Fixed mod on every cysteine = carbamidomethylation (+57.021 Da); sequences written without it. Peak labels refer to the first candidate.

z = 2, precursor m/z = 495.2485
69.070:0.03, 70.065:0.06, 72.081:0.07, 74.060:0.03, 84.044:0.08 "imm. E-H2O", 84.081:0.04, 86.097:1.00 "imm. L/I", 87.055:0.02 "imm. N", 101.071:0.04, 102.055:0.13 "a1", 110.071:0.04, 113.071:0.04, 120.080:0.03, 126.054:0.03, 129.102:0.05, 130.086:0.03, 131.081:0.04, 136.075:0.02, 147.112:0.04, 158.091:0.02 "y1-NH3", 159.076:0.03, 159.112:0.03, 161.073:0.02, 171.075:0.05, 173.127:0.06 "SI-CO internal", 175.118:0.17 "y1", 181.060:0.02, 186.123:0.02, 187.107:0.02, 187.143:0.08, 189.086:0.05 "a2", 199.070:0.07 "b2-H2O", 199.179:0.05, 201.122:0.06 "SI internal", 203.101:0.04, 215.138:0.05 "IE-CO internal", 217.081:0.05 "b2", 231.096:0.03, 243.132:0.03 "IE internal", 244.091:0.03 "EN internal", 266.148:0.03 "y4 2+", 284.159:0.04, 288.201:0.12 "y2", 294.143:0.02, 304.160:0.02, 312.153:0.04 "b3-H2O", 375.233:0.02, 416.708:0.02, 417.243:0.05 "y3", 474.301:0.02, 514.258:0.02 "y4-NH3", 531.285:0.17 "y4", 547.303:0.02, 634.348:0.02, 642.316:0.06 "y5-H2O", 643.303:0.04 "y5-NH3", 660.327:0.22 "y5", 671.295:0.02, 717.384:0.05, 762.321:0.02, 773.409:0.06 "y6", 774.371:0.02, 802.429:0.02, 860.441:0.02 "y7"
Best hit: ESIENEIR, almost certain, 99%
PTMs: none; Chemical formula: C40H68N12O17; Precursor mass error: -0.1 ppm; Matched intensity: 67%; Backbone bonds with an ion: 7 of 7; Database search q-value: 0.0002; Protein match: Transitional endoplasmic reticulum ATPase (VCP, A0A671VWG5); Protein positions: 701-708; Organism: Sparus aurata; Order taken from the database: none

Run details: The sample analysed here came from Sparus aurata. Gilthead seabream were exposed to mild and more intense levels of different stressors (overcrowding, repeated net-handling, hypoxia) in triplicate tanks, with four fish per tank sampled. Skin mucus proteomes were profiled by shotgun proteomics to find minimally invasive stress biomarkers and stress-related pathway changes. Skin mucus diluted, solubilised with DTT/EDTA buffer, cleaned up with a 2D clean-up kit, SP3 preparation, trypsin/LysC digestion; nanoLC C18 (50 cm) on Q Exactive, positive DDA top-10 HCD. Proteins were subjected to digestion with trypsin. The measurements were made on Q Exactive.